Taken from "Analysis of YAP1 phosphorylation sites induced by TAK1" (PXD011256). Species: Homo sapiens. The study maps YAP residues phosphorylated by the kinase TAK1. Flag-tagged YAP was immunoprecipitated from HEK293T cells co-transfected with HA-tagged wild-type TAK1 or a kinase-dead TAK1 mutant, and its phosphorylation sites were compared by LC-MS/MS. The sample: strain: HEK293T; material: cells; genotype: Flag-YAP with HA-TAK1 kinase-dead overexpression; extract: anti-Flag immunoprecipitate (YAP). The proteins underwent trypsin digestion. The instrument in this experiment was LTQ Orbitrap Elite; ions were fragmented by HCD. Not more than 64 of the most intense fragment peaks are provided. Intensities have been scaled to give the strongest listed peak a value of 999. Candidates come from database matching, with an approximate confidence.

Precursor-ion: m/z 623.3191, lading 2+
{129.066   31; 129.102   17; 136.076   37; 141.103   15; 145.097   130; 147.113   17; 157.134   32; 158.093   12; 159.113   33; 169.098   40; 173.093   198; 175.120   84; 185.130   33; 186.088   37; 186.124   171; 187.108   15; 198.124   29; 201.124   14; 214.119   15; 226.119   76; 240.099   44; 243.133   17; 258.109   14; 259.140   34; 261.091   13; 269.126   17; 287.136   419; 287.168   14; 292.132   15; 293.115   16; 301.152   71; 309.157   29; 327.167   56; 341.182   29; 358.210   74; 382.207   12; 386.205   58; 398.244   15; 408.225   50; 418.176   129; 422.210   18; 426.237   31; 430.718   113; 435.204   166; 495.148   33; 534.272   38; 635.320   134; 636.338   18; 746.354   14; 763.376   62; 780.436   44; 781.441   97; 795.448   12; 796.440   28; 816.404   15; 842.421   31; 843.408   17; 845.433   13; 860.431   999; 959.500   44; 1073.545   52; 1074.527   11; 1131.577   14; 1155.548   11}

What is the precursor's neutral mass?
M = (m/z − 1.00728) × 2 = 1244.624 Da.

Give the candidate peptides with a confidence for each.
TANVPQTVP(ox)M(ox)R 90%

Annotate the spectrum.
m/z 145.097: a2
m/z 158.093: y1-NH3
m/z 173.093: b2
m/z 175.120: y1
m/z 186.088: internal AN
m/z 186.124: internal NV-CO
m/z 198.124: internal PQ-CO
m/z 201.124: internal TV
m/z 214.119: internal NV
m/z 226.119: internal PQ
m/z 259.140: a3
m/z 261.091: internal P(ox)M(ox)
m/z 269.126: b3-H2O
m/z 287.136: b3
m/z 309.157: y5-H2O^2
m/z 327.167: internal PQT
m/z 358.210: a4
m/z 382.207: internal ANVP
m/z 386.205: b4
m/z 418.176: y3-NH3
m/z 422.210: y7-NH3^2
m/z 426.237: internal VPQT
m/z 430.718: y7^2
m/z 435.204: y3
m/z 534.272: y4
m/z 635.320: y5
m/z 746.354: y6-NH3
m/z 763.376: y6
m/z 842.421: y7-H2O
m/z 843.408: y7-NH3
m/z 860.431: y7
m/z 959.500: y8
m/z 1073.545: y9

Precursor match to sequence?
The error is +4.3 ppm relative to the theoretical m/z of 623.3164.

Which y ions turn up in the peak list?
y1, y3, y4, y5, y6, y7, y8 and y9.

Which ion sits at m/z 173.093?
Ion: b2. m/z: 173.093. Corresponds to the first 2 residues (TA), charge 1+.

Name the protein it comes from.
Transcriptional coactivator YAP1 (YAP1, P46937), residues 77 to 87.